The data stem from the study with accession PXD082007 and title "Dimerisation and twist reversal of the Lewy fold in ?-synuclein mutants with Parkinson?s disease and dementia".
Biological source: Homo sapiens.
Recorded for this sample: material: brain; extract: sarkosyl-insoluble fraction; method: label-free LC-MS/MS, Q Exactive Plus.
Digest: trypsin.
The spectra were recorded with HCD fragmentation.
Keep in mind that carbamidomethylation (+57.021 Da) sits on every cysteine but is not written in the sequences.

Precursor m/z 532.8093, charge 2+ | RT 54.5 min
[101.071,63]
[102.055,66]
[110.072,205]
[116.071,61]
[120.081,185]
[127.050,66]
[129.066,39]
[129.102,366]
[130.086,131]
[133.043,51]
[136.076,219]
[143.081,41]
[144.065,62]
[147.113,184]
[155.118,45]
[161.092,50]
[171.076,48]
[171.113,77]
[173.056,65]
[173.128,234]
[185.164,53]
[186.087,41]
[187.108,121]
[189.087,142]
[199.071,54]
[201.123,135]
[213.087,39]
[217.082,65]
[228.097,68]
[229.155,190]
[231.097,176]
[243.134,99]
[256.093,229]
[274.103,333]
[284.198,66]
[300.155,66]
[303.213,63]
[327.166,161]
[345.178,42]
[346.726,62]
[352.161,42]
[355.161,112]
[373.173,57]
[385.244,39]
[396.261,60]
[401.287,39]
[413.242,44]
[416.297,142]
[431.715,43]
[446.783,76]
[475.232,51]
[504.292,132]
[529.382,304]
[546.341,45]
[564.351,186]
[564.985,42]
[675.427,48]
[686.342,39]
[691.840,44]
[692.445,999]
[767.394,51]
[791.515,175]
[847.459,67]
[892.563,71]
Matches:
1. GDTVYILRK, very strong, 99%
Mass error: +1.4 ppm; Intensity explained: 61%; From protein: Sorbin and SH3 domain-containing protein 2 (SORBS2, O94875); Species: Homo sapiens; Residues the ladder does not order: none
Identified fragments:
129.102 y1-18
130.086 y1-17
136.076 imm. Y
147.113 y1
173.056 b2
173.128 internal TV-28
189.087 internal DT-28
199.071 internal DT-18
201.123 internal TV
217.082 internal DT
256.093 b3-18
274.103 b3
303.213 y2
345.178 a4
346.726 y5^2
355.161 b4-18
373.173 b4
396.261 y6^2
416.297 y3
446.783 y7^2
504.292 y8^2
529.382 y4
546.341 internal YILR
692.445 y5
791.515 y6
892.563 y7